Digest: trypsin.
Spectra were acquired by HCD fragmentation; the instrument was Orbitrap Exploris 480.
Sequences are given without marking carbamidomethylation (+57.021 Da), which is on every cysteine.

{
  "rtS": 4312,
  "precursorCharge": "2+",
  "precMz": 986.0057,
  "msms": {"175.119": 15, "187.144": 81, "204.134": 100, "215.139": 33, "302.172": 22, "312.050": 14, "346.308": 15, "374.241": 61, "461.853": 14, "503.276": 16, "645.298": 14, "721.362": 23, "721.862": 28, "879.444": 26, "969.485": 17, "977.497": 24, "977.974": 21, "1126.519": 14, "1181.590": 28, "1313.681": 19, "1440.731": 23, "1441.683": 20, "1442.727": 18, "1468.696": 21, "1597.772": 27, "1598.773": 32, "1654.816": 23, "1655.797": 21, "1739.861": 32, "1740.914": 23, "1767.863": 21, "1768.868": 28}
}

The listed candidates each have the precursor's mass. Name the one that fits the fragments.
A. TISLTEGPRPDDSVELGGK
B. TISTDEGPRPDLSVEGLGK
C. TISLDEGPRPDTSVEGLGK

It's C: TISLDEGPRPDTSVEGLGK. The matched b and y ions number 7 for A, 8 for B and 11 for C.

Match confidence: firm, 99%
Peak identities: 204.134: y2+, 374.241: y4+, 503.276: y5+, 721.362: y14++, 215.139: b2+, 302.172: b3+, 969.485: b9+, 1181.590: b11+, 1597.772: b15+, 1654.816: b16+, 1767.863: b17+, 1739.861: y17-NH3+, 187.144: a2+, 977.497: p-NH3++, 721.862: y14++ isotope, 1598.773: b15+ isotope, 1768.868: b17+ isotope